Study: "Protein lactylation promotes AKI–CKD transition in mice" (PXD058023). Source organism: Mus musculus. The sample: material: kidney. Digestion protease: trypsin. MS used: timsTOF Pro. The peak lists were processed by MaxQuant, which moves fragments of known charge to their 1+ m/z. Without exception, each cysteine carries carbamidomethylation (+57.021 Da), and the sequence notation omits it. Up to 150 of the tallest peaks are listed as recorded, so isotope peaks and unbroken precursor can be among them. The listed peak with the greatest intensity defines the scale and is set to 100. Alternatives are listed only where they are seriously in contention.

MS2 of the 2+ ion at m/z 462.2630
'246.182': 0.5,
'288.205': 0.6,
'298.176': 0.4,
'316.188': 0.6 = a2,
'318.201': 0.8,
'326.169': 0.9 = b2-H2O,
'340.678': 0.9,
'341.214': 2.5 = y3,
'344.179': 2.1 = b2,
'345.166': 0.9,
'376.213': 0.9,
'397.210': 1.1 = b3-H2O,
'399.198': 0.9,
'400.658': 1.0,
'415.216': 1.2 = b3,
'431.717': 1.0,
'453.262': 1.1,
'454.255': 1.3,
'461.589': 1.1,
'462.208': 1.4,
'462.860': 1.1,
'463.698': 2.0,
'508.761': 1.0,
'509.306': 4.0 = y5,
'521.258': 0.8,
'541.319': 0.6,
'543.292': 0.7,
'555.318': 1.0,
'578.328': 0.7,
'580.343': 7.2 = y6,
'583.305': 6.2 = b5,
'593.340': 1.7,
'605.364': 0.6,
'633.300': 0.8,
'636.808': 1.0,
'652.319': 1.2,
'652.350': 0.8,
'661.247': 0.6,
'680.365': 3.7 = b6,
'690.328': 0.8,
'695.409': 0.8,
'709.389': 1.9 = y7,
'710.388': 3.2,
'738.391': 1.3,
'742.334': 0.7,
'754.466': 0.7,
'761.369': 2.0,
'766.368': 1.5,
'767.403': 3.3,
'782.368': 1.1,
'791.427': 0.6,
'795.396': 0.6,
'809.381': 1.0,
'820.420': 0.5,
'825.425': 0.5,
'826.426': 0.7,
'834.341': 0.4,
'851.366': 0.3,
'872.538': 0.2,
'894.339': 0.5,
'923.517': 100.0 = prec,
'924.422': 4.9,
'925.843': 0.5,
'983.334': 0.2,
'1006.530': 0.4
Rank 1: K[hydroxyisobutyryl]EAPAPPK
Confidence: 90%
Chemical formula: C42H70N10O13; Calculated monoisotopic mass: 922.5124 Da; Bond coverage: 5 of 7; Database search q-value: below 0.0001; Protein: Large ribosomal subunit protein uL23 (Rpl23a, P62751)